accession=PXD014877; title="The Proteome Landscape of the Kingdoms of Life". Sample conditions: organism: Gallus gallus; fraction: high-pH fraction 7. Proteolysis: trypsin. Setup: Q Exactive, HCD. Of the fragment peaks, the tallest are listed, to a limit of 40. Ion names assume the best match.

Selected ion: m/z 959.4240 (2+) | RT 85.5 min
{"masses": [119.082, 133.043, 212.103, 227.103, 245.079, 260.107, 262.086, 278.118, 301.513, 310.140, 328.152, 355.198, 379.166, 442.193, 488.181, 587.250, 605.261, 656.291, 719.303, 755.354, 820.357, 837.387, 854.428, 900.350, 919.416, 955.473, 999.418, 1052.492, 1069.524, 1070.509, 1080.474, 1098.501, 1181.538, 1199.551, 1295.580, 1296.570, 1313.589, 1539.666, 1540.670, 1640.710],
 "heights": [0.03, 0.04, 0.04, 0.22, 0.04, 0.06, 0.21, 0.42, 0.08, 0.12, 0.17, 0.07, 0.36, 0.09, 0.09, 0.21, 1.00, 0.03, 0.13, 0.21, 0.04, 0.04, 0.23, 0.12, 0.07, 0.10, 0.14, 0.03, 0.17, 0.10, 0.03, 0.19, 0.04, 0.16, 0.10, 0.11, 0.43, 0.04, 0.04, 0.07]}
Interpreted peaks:
- 605.261: y5+
- 1313.589: b12+
- 278.118: y2+
- 379.166: y3+
- 227.103: int. EP
- 262.086: int. TC[+57.0215]
- 587.250: y5-H2O+
- 1098.501: b10+
- 328.152: int. PET
- 1199.551: b11+
- 999.418: b9+
- 719.303: y6+
- 900.350: b8+
- 310.140: int. PET-H2O
- 1296.570: b12-NH3+
- 1070.509: a10+
- 1295.580: b12-H2O+
- 488.181: int. PETC[+57.0215]
- 442.193: int. TNPE
- 919.416: y8+
- 1640.710: b15+
- 355.198: int. PEK
- 260.107: y2-H2O+
- 133.043: imm. C(cam)
- 1181.538: b11-H2O+
- 1540.670: b14+ isotope
- 820.357: y7+
- 1539.666: b14+
- 837.387: y15++
- 245.079: b2+
- 212.103: int. NP
- 656.291: int. PEKN[+0.9840]GE
- 1080.474: b10-H2O+
Plausible peptides:
#1 DEPEKN[+0.9840]GEVVTNPETC[+57.0215]V	90%
Molecular formula: C78H124N20O34S
Explained intensity: 85%
Cleavages seen: 8 of 16
Protein's organism: Gallus gallus
Observed mass: 1916.833 Da
Residues the ladder does not order: D1-E2, P3-E8, P13-E14, C16-V17